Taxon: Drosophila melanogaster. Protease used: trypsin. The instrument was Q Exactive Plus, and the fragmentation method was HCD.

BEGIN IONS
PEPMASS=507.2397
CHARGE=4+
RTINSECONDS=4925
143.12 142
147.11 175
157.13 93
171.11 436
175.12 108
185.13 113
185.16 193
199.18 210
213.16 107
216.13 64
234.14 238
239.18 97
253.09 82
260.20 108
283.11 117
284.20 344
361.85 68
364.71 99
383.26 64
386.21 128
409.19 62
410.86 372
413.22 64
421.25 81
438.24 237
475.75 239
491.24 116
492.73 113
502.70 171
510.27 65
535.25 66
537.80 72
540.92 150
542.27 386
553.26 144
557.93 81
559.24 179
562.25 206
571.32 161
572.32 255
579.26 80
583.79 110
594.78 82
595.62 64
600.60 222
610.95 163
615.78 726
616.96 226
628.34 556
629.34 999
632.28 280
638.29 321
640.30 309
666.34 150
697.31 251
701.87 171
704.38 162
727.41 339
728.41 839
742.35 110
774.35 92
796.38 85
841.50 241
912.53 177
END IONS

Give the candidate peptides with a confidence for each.
ILDHSM(ox)RDVM(ox)VGSDGFSK
Est. probability: 0.99
Other candidates: n/a

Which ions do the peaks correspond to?
y1 (147.11), a2 (199.18), y2-H2O (216.13), y2 (234.14), b9+++ (361.85), b10+++ (410.86), y4 (438.24), precursor-CH4SO++++ (491.24), b8++ (492.73), y5-H2O (535.25), b9++ (542.27), y5 (553.26), y15+++ (562.25), y11++ (579.26), y16+++ (600.60), b10++ (615.78), y17+++ (638.29), y6 (640.30), y7 (697.31), y14-CH4SO++ (742.35), y14++ (774.35), y8 (796.38)
Probable second peptide in the scan: VAIVGPNGVGK/2 at m/z 505.80, with b2 (171.11), b3 (284.20), b4 (383.26), y6 (571.32), y7 (628.34), y8 (727.41)